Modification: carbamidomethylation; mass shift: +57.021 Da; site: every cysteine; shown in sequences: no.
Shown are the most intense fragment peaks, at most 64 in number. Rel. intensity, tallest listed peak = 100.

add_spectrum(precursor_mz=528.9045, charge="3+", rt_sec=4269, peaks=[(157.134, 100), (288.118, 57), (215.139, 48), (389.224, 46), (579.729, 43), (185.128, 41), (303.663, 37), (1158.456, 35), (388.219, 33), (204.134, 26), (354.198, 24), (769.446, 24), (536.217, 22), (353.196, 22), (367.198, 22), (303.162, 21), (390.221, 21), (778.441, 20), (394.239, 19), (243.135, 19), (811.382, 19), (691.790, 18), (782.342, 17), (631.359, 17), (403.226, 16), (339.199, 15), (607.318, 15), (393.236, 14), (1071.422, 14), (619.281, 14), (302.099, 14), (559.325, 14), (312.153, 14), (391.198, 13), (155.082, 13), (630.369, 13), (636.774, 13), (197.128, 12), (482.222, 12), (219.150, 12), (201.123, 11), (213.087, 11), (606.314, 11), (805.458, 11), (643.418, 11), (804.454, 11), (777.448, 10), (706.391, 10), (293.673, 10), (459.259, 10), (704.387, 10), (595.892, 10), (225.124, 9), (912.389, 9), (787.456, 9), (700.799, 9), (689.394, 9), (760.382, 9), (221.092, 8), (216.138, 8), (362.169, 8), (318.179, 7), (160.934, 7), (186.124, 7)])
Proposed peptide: ALELSCEYHDYGK - 99%
Elemental formula: C69H101N17O24S
Precursor error: -0.6 ppm
Matched intensity: 32%
Protein: CRISPR-associated helicase Cas3 (aq_371, O66694)
Protein positions: 58-70
Species: Aquifex aeolicus
Neutral mass: 1583.692 Da
Residues whose order the peaks leave open: A1-L2, E3-L4, C6-E7, G12-K13
Peak assignments:
mz,ion
157.134,a2
185.128,b2
186.124,y2-H2O
204.134,y2
367.198,y3
482.222,y4
536.217,y8 2+
579.729,y9 2+
619.281,y5
691.790,y11-H2O 2+
700.799,y11 2+
782.342,y6
1071.422,y8
1158.456,y9

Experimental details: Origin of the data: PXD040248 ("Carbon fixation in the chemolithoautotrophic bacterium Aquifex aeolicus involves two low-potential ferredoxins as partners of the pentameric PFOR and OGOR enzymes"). This one is from Aquifex aeolicus. Experimental condition: strain: VF5; material: cells; medium: SME mineral medium with H2/CO2 and thiosulfate; time: late exponential phase; extract: soluble fraction. Peptides were generated by digestion with trypsin. Instrument: Q Exactive (fragmentation by HCD).